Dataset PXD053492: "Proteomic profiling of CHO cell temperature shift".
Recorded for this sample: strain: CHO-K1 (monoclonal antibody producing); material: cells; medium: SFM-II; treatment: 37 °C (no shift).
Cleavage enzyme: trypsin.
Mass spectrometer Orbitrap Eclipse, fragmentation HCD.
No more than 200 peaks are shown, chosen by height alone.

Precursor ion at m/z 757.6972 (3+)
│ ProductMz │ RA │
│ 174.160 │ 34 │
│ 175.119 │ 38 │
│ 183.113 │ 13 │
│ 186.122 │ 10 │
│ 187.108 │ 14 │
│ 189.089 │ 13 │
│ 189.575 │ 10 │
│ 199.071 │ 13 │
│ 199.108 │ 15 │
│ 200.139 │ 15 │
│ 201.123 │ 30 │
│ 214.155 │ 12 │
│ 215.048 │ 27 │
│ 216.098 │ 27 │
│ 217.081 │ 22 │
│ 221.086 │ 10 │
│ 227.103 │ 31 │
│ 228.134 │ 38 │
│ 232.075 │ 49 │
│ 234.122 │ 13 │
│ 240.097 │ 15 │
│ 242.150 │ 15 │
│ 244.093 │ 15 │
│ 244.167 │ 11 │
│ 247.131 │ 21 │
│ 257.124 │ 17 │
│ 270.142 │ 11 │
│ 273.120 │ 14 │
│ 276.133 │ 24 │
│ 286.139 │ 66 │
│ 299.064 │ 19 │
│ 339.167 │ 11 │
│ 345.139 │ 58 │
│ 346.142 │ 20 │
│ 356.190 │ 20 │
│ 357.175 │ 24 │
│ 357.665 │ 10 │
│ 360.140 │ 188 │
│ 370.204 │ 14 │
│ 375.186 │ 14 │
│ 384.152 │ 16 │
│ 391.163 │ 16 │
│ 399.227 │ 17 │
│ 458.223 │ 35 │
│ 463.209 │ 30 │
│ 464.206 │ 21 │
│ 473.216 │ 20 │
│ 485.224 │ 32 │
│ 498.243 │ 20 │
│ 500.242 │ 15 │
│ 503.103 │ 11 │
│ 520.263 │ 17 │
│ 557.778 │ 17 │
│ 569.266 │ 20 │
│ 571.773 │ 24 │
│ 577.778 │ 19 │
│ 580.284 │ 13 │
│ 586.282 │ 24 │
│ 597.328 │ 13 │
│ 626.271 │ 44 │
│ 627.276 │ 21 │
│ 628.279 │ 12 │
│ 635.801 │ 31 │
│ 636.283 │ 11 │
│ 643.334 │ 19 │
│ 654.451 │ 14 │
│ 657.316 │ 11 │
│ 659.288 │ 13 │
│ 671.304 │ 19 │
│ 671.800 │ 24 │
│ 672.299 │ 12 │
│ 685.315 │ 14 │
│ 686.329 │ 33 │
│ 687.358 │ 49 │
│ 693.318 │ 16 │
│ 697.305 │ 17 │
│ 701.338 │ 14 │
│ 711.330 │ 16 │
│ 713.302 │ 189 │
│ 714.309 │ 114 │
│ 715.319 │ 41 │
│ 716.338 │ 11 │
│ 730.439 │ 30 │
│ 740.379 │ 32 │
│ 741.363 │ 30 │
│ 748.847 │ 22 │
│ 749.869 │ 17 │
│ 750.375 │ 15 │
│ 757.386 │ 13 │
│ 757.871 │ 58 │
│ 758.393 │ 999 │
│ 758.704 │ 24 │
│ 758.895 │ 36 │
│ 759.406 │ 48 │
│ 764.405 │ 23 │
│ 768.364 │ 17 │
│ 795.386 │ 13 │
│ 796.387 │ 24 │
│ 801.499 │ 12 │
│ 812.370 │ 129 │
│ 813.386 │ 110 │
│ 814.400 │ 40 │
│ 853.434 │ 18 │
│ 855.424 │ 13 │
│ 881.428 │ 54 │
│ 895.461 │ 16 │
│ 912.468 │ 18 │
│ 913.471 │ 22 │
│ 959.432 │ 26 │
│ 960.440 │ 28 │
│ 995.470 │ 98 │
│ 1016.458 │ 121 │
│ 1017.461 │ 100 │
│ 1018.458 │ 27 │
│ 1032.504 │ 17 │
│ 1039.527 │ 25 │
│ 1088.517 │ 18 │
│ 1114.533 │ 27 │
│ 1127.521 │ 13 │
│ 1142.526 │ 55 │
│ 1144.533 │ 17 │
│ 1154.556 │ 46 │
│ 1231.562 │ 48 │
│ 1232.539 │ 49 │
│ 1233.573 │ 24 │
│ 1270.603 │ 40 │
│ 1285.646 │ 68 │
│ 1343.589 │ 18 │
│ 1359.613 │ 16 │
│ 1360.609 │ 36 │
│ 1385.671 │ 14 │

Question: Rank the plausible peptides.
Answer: SEQLQQVVQSQGFVSYC[+57.0215]QR (99%)

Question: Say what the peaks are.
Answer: 175.12 y1 | 463.21 y3 | 626.27 y4 | 713.30 y5 | 812.37 y6 | 959.43 y7 | 1016.46 y8 | 1231.56 y10 | 1359.61 y11 | 217.08 b2 | 345.14 b3 | 458.22 b4 | 586.28 b5 | 912.47 b8 | 671.30 y11-H2O^2 | 671.80 y11-NH3^2 | 199.07 b2-H2O | 697.31 b6-NH3 | 796.39 b7-NH3 | 895.46 b8-NH3 | 189.09 a2 | 273.12 int SQG | 356.19 int QQV | 346.14 b3+i | 627.28 y4+i | 628.28 y4+2i | 672.30 y11-NH3^2+i | 714.31 y5+i | 715.32 y5+2i | 960.44 y7+i | 1017.46 y8+i | 1018.46 y8+2i

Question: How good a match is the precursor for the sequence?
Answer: Since the calculated m/z is 757.6989, the error works out to -2.3 ppm.

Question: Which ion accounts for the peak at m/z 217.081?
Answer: That's b2 at m/z 217.081, in other words the first 2 residues (SE), charge 1+.

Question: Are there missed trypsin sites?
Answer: No site was missed.